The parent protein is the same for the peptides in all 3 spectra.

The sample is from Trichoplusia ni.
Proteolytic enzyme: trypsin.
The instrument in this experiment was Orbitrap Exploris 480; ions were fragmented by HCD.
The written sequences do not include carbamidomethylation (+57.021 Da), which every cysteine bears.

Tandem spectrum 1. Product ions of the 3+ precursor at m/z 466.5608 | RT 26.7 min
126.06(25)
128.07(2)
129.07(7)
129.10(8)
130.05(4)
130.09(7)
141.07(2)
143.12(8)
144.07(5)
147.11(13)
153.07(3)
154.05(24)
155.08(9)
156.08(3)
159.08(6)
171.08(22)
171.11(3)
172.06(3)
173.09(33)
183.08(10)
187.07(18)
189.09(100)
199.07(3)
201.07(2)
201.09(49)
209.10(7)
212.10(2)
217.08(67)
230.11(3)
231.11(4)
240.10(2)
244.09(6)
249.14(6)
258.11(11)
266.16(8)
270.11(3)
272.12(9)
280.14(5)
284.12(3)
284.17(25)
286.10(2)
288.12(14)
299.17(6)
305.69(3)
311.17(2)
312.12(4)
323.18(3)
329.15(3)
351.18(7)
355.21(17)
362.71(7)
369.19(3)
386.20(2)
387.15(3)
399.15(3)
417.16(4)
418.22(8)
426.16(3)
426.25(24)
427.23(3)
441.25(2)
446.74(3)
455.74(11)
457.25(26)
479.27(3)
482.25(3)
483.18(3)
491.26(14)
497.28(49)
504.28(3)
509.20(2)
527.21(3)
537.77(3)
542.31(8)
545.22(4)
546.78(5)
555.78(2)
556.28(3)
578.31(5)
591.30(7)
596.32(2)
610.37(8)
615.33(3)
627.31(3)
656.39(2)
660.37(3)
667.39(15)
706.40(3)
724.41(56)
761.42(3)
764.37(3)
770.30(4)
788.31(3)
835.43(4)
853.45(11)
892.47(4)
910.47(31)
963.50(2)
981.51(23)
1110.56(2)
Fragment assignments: 147.11 is y1, 284.17 is y2, 355.21 is y3, 426.25 is y4, 497.28 is y5, 249.14 is y5^2, 610.37 is y6, 305.69 is y6^2, 667.39 is y7, 724.41 is y8, 362.71 is y8^2, 853.45 is y9, 427.23 is y9^2, 910.47 is y10, 455.74 is y10^2, 981.51 is y11, 491.26 is y11^2, 1110.56 is y12, 555.78 is y12^2, 591.30 is y13^2, 217.08 is b2, 288.12 is b3, 417.16 is b4, 545.22 is b6, 788.31 is b9, 129.10 is y1-18, 130.09 is y1-17, 266.16 is y2-18, 418.22 is y9-18^2, 892.47 is y10-18, 446.74 is y10-18^2, 963.50 is y11-18, 482.25 is y11-18^2, 546.78 is y12-18^2, 199.07 is b2-18, 270.11 is b3-18, 399.15 is b4-18, 527.21 is b6-18, 770.30 is b9-18, 189.09 is a2, 129.07 is internal AG, 143.12 is internal GL-28, 159.08 is internal GE-28, 171.11 is internal GL, 173.09 is internal EA-28, 183.08 is internal EA-18, 187.07 is internal GE, 201.09 is internal EA, 209.10 is internal AH, 240.10 is internal EAG-18, 244.09 is internal GEG, 258.11 is internal EAG, 272.12 is internal AEA, 280.14 is internal AAH, 299.17 is internal GGLA, 329.15 is internal AEAG, 351.18 is internal AAAH, 387.15 is internal EAGE
Candidate peptides:
1) SEAEAGEGGLAAAHK [0.99]

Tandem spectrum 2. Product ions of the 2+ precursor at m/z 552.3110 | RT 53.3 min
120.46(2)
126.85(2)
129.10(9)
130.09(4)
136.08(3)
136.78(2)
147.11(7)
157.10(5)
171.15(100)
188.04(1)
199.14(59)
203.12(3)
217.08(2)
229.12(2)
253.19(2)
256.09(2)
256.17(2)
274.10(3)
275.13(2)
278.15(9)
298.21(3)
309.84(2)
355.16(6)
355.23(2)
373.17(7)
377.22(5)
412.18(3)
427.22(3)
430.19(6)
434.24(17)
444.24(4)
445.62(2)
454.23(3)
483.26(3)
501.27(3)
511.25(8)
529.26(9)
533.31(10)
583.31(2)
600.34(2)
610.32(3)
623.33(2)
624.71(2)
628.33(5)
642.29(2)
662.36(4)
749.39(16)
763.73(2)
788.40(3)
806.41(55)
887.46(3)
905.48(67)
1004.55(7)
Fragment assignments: 147.11 is y1, 278.15 is y2, 377.22 is y3, 434.24 is y4, 533.31 is y5, 662.36 is y6, 749.39 is y7, 806.41 is y8, 905.48 is y9, 1004.55 is y10, 199.14 is b2, 298.21 is b3, 355.23 is b4, 129.10 is y1-18, 130.09 is y1-17, 788.40 is y8-18, 887.46 is y9-18, 171.15 is a2, 157.10 is internal VG, 217.08 is internal SE, 229.12 is internal EV, 256.09 is internal GSE-18, 256.17 is internal VVG, 274.10 is internal GSE, 373.17 is internal VGSE
Candidate peptides:
1) VVVGSEVGVMK [0.99]

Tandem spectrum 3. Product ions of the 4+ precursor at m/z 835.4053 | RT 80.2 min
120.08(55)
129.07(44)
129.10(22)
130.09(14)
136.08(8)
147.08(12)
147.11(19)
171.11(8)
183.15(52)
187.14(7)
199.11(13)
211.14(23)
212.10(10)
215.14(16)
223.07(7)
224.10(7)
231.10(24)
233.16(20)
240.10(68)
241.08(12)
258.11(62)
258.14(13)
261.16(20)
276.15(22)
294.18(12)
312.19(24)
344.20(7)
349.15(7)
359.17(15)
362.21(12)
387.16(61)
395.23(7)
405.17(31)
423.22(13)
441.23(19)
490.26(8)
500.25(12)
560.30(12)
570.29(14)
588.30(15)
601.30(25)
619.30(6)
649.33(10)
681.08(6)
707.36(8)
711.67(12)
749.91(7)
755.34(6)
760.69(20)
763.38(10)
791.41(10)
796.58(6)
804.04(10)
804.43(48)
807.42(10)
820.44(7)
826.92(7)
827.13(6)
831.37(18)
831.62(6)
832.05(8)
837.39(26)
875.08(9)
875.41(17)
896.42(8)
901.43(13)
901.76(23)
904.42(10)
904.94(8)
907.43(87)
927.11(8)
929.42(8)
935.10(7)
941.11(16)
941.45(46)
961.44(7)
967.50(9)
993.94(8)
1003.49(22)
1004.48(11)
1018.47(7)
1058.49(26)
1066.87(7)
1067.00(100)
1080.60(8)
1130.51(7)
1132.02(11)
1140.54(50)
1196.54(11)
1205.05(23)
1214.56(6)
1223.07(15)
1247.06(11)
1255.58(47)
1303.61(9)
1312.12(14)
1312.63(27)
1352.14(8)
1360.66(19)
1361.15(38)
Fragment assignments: 147.11 is y1, 276.15 is y2, 791.41 is y7, 1003.49 is y9, 1140.54 is y10, 904.42 is y16^2, 961.44 is y17^2, 1018.47 is y18^2, 1067.00 is y19^2, 711.67 is y19^3, 760.69 is y20^3, 1205.05 is y21^2, 1255.58 is y22^2, 837.39 is y22^3, 1312.12 is y23^2, 875.08 is y23^3, 1360.66 is y24^2, 907.43 is y24^3, 941.11 is y25^3, 258.11 is b2, 405.17 is b3, 619.30 is b5, 129.10 is y1-18, 130.09 is y1-17, 258.14 is y2-18, 1058.49 is y19-17^2, 1132.02 is y20-17^2, 1196.54 is y21-17^2, 1247.06 is y22-17^2, 1303.61 is y23-17^2, 1352.14 is y24-17^2, 240.10 is b2-18, 241.08 is b2-17, 387.16 is b3-18, 500.25 is b4-18, 601.30 is b5-18, 171.11 is internal TP-28, 183.15 is internal PL-28, 187.14 is internal LT-28, 199.11 is internal TP, 211.14 is internal PL, 212.10 is internal PN, 215.14 is internal LT, 231.10 is internal TE, 233.16 is internal FL-28, 261.16 is internal FL, 294.18 is internal LTP-18, 312.19 is internal LTP, 344.20 is internal FLT-18, 359.17 is internal FPN, 362.21 is internal FLT, 441.23 is internal PLTE, 490.26 is internal QFLT, 588.30 is internal PLTEF, 120.08 is immonium F, 875.41 is y23^3+i, 941.45 is y25^3+i, 1312.63 is y23^2+i, 1361.15 is y24^2+i
Candidate peptides:
1) EQFLTPLTEFPNNHSEASRHPDLSSVEEK [0.99]

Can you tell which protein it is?
non-specific serine/threonine protein kinase (LOC113498184, A0A7E5VZY4).